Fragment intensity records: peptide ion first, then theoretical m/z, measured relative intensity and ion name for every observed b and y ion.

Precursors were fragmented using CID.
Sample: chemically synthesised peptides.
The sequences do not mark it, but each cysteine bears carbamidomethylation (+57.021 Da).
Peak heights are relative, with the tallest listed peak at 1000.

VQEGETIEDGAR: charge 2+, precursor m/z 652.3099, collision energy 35
[
228.134 : 198 = b2
246.156 : 7 = y2
303.178 : 102 = y3
357.177 : 126 = b3
381.193 : 9 = y7 2+
414.198 : 18 = b4
418.204 : 132 = y4
474.225 : 6 = y9 2+
538.746 : 19 = y10 2+
543.241 : 132 = b5
547.247 : 333 = y5
602.776 : 159 = y11 2+
644.289 : 416 = b6
660.331 : 148 = y6
757.373 : 110 = b7
761.379 : 382 = y7
886.415 : 49 = b8
890.421 : 79 = y8
947.443 : 461 = y9
1001.442 : 64 = b9
1058.464 : 110 = b10
1076.485 : 1000 = y10
1129.501 : 29 = b11
1204.544 : 4 = y11
]

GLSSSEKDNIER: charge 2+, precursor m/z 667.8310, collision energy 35
[
258.145 : 38 = b3
304.162 : 62 = y2
345.177 : 15 = b4
387.709 : 42 = y6 2+
417.246 : 40 = y3
432.209 : 10 = b5
452.230 : 13 = y7 2+
459.712 : 6 = b9 2+
495.746 : 92 = y8 2+
516.254 : 20 = b10 2+
531.289 : 495 = y4
539.262 : 274 = y9 2+
561.251 : 24 = b6
582.778 : 1000 = y10 2+
639.320 : 90 = y11 2+
646.315 : 489 = y5
689.346 : 19 = b7
774.410 : 450 = y6
804.373 : 288 = b8
903.453 : 267 = y7
918.416 : 30 = b9
990.485 : 250 = y8
1031.500 : 54 = b10
1077.517 : 131 = y9
1160.543 : 108 = b11
1164.549 : 162 = y10
]

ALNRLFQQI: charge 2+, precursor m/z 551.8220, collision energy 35
[
185.128 : 18 = b2
228.140 : 2 = b4 2+
260.160 : 149 = y2
299.171 : 6 = b3
358.216 : 5 = b6 2+
388.219 : 143 = y3
402.740 : 1 = y6 2+
422.245 : 82 = b7 2+
455.272 : 72 = b4
459.761 : 25 = y7 2+
486.275 : 1000 = b8 2+
516.303 : 12 = y8 2+
535.287 : 209 = y4
568.357 : 263 = b5
648.372 : 40 = y5
715.425 : 414 = b6
804.473 : 20 = y6
843.484 : 462 = b7
918.516 : 65 = y7
971.542 : 73 = b8
]

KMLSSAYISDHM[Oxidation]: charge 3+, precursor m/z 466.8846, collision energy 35
[
152.060 : 1 = y2 2+
166.053 : 32 = y1
187.117 : 2 = b3 2+
209.573 : 2 = y3 2+
253.089 : 74 = y4 2+
260.143 : 5 = b2
274.149 : 3 = b5 2+
303.112 : 25 = y2
309.631 : 316 = y5 2+
309.668 : 316 = b6 2+
373.227 : 40 = b3
391.163 : 334 = y6 2+
391.199 : 334 = b7 2+
418.139 : 201 = y3
426.681 : 29 = y7 2+
447.741 : 480 = b8 2+
460.259 : 17 = b4
470.197 : 3 = y8 2+
491.257 : 127 = b9 2+
505.171 : 1000 = y4
513.714 : 19 = y9 2+
547.291 : 32 = b5
548.771 : 30 = b10 2+
570.255 : 20 = y10 2+
617.300 : 117 = b11 2+
618.255 : 696 = y5
618.328 : 696 = b6
635.776 : 103 = y11 2+
781.319 : 560 = y6
781.391 : 560 = b7
852.356 : 2 = y7
894.475 : 37 = b8
939.388 : 1 = y8
981.507 : 1 = b9
1026.420 : 1 = y9
1096.534 : 1 = b10
]